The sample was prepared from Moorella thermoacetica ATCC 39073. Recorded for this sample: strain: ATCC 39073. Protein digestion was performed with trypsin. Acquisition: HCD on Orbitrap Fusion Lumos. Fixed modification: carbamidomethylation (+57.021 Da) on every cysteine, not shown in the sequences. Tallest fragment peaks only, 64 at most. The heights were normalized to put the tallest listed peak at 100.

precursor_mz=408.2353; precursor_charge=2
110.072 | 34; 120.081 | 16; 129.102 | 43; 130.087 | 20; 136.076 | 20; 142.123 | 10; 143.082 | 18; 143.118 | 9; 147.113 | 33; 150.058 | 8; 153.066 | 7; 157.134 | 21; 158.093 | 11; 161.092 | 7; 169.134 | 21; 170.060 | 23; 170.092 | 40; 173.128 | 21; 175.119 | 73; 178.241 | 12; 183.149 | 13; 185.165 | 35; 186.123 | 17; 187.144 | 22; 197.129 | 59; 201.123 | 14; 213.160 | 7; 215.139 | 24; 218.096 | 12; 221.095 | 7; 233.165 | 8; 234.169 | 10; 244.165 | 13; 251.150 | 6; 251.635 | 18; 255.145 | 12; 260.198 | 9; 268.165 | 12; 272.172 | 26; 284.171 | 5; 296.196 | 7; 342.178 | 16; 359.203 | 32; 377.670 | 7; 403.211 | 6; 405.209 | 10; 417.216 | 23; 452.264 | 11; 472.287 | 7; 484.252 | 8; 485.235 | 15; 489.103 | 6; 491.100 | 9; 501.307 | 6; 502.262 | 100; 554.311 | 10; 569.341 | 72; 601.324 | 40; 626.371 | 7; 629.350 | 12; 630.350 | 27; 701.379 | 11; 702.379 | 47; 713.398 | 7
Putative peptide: ITVPTER - 0.99
Modified residues: none
Molecular formula: C35H62N10O12
Monoisotopic mass: 814.4549 Da
Intensity explained: 34%
Cleavages seen: 5 of 6
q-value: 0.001
Measured neutral mass: 814.456 Da
Labelled peaks:
110.072 | 34 [?]; 120.081 | 16 [?]; 129.102 | 43 [?]; 130.087 | 20 [?]; 136.076 | 20 [?]; 142.123 | 10 [?]; 143.082 | 18 [?]; 143.118 | 9 [?]; 147.113 | 33 [?]; 150.058 | 8 [?]; 153.066 | 7 [?]; 157.134 | 21 [?]; 158.093 | 11 [y1-NH3]; 161.092 | 7 [?]; 169.134 | 21 [?]; 170.060 | 23 [?]; 170.092 | 40 [?]; 173.128 | 21 [?]; 175.119 | 73 [y1]; 178.241 | 12 [?]; 183.149 | 13 [?]; 185.165 | 35 [?]; 186.123 | 17 [?]; 187.144 | 22 [a2]; 197.129 | 59 [b2-H2O]; 201.123 | 14 [?]; 213.160 | 7 [?]; 215.139 | 24 [b2]; 218.096 | 12 [?]; 221.095 | 7 [?]; 233.165 | 8 [?]; 234.169 | 10 [?]; 244.165 | 13 [?]; 251.150 | 6 [?]; 251.635 | 18 [y4²⁺]; 255.145 | 12 [?]; 260.198 | 9 [?]; 268.165 | 12 [?]; 272.172 | 26 [?]; 284.171 | 5 [?]; 296.196 | 7 [b3-H2O]; 342.178 | 16 [?]; 359.203 | 32 [?]; 377.670 | 7 [?]; 403.211 | 6 [?]; 405.209 | 10 [y3]; 417.216 | 23 [?]; 452.264 | 11 [?]; 472.287 | 7 [?]; 484.252 | 8 [y4-H2O]; 485.235 | 15 [y4-NH3]; 489.103 | 6 [?]; 491.100 | 9 [?]; 501.307 | 6 [?]; 502.262 | 100 [y4]; 554.311 | 10 [?]; 569.341 | 72 [?]; 601.324 | 40 [y5]; 626.371 | 7 [?]; 629.350 | 12 [?]; 630.350 | 27 [?]; 701.379 | 11 [?]; 702.379 | 47 [y6]; 713.398 | 7 [?]